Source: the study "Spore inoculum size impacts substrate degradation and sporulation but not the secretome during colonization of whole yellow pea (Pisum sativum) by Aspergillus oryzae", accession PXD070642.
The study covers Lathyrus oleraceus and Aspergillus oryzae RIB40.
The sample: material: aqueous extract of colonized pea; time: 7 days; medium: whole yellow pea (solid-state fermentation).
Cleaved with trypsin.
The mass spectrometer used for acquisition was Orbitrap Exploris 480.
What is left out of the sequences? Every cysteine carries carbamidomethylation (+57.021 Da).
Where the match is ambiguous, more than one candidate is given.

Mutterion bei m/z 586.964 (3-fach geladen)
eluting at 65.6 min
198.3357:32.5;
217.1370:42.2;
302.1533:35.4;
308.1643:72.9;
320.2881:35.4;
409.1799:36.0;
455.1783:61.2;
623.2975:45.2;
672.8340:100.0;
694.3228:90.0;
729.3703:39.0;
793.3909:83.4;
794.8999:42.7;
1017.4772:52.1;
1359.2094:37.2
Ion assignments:
y6	694.3228
y7 +V	793.3909
y9 +SH	1017.4772
y11^2 +DL	623.2975
y12^2 +V	672.8340
y13^2 +I	729.3703
y14^2 +M	794.8999
b3 +LGM	302.1533
Possible peptides:
1. LGMIVDLSHVSAETMR	0.90
Calculated mass: 1757.8804 Da | Cleavages seen: 7 of 15 | Measured neutral mass: 1757.870 Da | Residues the ladder does not order: L1-G2, D6-L7, S8-H9, S11-R16